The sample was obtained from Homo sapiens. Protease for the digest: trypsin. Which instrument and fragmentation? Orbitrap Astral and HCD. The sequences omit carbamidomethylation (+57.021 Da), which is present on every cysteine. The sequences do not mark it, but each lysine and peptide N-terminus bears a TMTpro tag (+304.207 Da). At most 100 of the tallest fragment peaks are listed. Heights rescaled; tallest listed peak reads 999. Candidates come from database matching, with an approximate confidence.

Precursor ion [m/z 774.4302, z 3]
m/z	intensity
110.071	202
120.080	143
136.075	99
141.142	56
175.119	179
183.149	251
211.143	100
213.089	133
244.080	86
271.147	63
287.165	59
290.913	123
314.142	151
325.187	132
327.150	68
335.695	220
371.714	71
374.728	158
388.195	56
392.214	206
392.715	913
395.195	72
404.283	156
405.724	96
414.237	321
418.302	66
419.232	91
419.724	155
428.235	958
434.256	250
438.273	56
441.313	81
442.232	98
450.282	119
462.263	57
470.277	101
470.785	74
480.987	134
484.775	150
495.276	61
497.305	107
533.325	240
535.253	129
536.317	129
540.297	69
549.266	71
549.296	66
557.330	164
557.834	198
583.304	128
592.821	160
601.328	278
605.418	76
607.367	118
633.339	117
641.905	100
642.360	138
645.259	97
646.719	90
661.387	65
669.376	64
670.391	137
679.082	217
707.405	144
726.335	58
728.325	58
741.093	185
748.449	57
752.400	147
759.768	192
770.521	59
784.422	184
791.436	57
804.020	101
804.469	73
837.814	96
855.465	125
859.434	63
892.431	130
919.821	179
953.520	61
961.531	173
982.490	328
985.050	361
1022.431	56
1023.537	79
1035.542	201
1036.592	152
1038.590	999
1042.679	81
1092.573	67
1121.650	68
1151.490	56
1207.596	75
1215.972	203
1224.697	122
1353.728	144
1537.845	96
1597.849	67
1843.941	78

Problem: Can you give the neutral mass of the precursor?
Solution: The expression (m/z − 1.00728) × 3 evaluates to 2320.269 Da.

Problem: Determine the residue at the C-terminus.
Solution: Residue: arginine (R).

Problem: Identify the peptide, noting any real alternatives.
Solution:
- LDHNALESVPLNLPESLR (high)

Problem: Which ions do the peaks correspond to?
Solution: 1038.590 [y9], 428.235 [b5^2], 392.715 [b4^2], 601.328 [y5], 183.149 [internal-PL-CO], 533.325 [b2], 335.695 [b3^2], 110.071 [H immonium], 784.422 [b4], 175.119 [y1], 592.821 [b8^2], 419.724 [b5-NH3^2], 484.775 [b6^2], 1353.728 [y12], 642.360 [b9^2], 670.391 [b3], 325.187 [internal-PLN], 855.465 [b5], 1224.697 [y11], 633.339 [b9-H2O^2], 211.143 [internal-PL], 405.724 [y7-H2O^2], 1537.845 [y14], 419.232 [b5-H2O^2], 540.297 [b7-H2O^2], 418.302 [b1], 549.296 [b7^2], 462.263 [y8-H2O^2], 438.273 [internal-PLNL]

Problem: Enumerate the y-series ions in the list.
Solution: y1, y5, y9, y11, y12 and y14.

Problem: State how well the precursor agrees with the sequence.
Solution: The calculated value is m/z 774.4310, and the resulting error is -1.0 ppm.

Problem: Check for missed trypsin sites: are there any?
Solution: No missed cleavages.

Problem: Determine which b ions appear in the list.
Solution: b1, b2, b3, b4, b5, b6, b7, b8 and b9.